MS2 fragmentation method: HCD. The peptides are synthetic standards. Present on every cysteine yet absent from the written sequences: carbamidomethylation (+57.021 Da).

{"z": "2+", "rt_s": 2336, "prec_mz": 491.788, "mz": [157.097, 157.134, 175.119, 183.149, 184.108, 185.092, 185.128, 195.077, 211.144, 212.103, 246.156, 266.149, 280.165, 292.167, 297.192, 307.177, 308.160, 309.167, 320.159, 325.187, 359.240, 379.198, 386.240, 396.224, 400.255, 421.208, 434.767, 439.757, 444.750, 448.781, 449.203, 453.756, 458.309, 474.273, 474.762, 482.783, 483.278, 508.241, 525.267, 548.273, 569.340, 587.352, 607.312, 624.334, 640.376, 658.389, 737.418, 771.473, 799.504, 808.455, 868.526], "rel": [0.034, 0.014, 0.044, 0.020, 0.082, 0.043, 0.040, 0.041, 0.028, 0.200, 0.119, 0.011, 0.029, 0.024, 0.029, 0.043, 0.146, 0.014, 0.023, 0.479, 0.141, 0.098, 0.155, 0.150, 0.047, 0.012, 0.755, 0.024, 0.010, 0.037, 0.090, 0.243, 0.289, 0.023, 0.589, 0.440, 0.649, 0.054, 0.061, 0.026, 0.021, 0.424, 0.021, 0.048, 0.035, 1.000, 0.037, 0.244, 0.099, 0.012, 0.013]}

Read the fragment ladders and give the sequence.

The neutral mass of the precursor (m/z 491.788, 2+) is 981.561 Da.

y series, reading in from the C-terminus, initial value water plus a proton (19.018):
y1 175.119: +156.101 = R
y2 246.156: +71.037 = A
y3 359.240: +113.084 = L/I
y4 458.309: +99.069 = V
y5 587.352: +129.043 = E
y6 658.389: +71.037 = A
y7 771.473: +113.084 = L/I
y8 868.526: +97.053 = P
End of the y ladder to MH+: 114.04 = N

b ladder, starting at 1.007 for a proton, read from the N-terminus:
b2 212.103: +211.096 = a gap, perhaps N + P
b3 325.187: +113.084 = L/I
b4 396.224: +71.037 = A
b5 525.267: +129.043 = E
b6 624.334: +99.067 = V
b7 737.418: +113.084 = L/I
b8 808.455: +71.037 = A
Going from the last b ion to the whole peptide (MH+ minus water): 156.10 = R

Assigned peptide NPIAEVLAR, theoretical mass 981.561 Da. Caveat: nothing in these steps tells L from I.

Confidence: 99%
Peak assignments: y1 (175.119) | y2 (246.156) | y3 (359.240) | y4 (458.309) | y5 (587.352) | y6 (658.389) | y7 (771.473) | y7^2 (386.240) | y8 (868.526) | y8^2 (434.767) | b2 (212.103) | b3 (325.187) | b4 (396.224) | b5 (525.267) | b6 (624.334) | b7 (737.418) | b8 (808.455) | y5-H2O (569.340) | y6-H2O (640.376) | b2-NH3 (195.077) | b3-H2O (307.177) | b3-NH3 (308.160) | b4-NH3 (379.198) | b5-NH3 (508.241) | b6-NH3 (607.312) | a2 (184.108) | a3 (297.192) | p-H2O^2 (482.783) | p-NH3^2 (483.278) | internal IA-CO (157.134) | internal PI-CO (183.149) | internal IA (185.128) | internal PI (211.144)